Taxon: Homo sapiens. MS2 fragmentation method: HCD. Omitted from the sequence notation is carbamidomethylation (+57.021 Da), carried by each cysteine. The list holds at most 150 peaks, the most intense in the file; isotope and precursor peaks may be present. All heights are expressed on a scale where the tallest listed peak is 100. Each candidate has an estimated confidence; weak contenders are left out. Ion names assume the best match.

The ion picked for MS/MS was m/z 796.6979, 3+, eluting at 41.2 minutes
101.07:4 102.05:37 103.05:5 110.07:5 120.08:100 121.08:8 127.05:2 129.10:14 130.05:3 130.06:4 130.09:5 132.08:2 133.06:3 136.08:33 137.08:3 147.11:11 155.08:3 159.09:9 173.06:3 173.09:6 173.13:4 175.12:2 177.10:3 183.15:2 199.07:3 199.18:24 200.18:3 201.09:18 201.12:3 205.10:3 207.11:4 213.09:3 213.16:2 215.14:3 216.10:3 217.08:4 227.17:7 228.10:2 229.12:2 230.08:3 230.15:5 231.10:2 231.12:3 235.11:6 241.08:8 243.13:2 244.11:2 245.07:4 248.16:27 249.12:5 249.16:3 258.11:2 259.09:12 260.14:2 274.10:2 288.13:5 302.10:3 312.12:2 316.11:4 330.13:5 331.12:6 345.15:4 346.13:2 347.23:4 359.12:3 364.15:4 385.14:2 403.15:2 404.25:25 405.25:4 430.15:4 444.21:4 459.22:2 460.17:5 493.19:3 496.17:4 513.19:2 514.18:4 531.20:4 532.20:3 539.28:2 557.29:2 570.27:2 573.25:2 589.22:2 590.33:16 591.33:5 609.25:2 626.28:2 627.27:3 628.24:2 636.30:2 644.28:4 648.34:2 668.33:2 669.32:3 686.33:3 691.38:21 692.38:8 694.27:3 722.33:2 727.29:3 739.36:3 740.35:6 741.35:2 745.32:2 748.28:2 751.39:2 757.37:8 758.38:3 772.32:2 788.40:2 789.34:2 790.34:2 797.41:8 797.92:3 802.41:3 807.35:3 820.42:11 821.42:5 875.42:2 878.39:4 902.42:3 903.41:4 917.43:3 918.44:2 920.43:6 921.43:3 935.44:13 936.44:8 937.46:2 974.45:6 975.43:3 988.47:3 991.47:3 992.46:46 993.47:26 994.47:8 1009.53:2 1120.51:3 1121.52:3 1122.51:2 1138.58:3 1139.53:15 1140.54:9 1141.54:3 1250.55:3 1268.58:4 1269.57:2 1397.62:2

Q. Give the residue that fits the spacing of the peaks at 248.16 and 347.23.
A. Observed 99.07, residue mass 99.07, matched to valine (V).

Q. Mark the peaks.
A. 102.05 imm. E, 120.08 imm. F, 121.08 imm. F 13C, 129.10 y_1-H2O, 130.09 y_1-NH3, 136.08 imm. Y, 137.08 imm. Y 13C, 147.11 y_1, 159.09 imm. W, 173.06 int(GN[+0.9840]), 173.09 int(EA-CO), 173.13 int(VT-CO), 177.10 int(FG-CO), 199.18 a_2, 200.18 a_2 13C, 201.09 int(EA), 201.12 int(VT), 205.10 int(FG), 207.11 int(AY-CO), 213.09 int(ET-H2O), 215.14 int(IT), 216.10 int(TN), 217.08 int(DE-CO), 227.17 b_2, 230.08 int(ND), 230.15 y_2-H2O, 231.10 int(ET), 235.11 int(AY), 241.08 int(EE-H2O), 244.11 int(WG), 245.07 int(DE), 248.16 y_2, 249.16 y_2 13C, 259.09 int(EE), 260.14 int(TW-CO), 288.13 int(TW), 302.10 int(GN[+0.9840]E), 312.12 int(AEE-H2O), 316.11 int(DEA), 330.13 int(AEE), 331.12 int(TND), 345.15 int(TWG), 347.23 y_3, 359.12 int(NDE), 364.15 int(EAY), 404.25 y_4, 405.25 y_4 13C, 459.22 y_8-H2O²⁺, 460.17 int(TNDE), 493.19 int(YAEE), 532.20 int(N[+0.9840]ETW), 539.28 b_5-H2O, 557.29 b_5, 570.27 y_10²⁺, 590.33 y_5, 591.33 y_5 13C, 626.28 y_11-NH3²⁺, 668.33 b_6-H2O, 686.33 b_6, 691.38 y_6, 692.38 y_6 13C, 739.36 b_7-H2O, 740.35 b_7-NH3, 741.35 b_7-NH3 13C, 757.37 b_7, 758.38 b_7 13C, 802.41 y_7-H2O, 807.35 y_14-H2O²⁺, 820.42 y_7, 821.42 y_7 13C, 902.42 b_8-H2O, 903.41 b_8-NH3, 917.43 y_8-H2O, 918.44 y_8-H2O 13C, 920.43 b_8, 921.43 b_8 13C, 935.44 y_8, 936.44 y_8 13C, 974.45 b_9-NH3, 975.43 y_9-NH3, 991.47 b_9, 992.46 y_9, 993.47 y_9 13C, 994.47 y_9 13C2, 1120.51 b_10, 1121.52 y_10-H2O, 1122.51 y_10-NH3, 1139.53 y_10, 1140.54 y_10 13C, 1141.54 y_10 13C2, 1268.58 y_11, 1397.62 y_12

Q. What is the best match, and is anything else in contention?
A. LITNDEAYAEEFGN[+0.9840]ETWGVTK
Confidence: near certain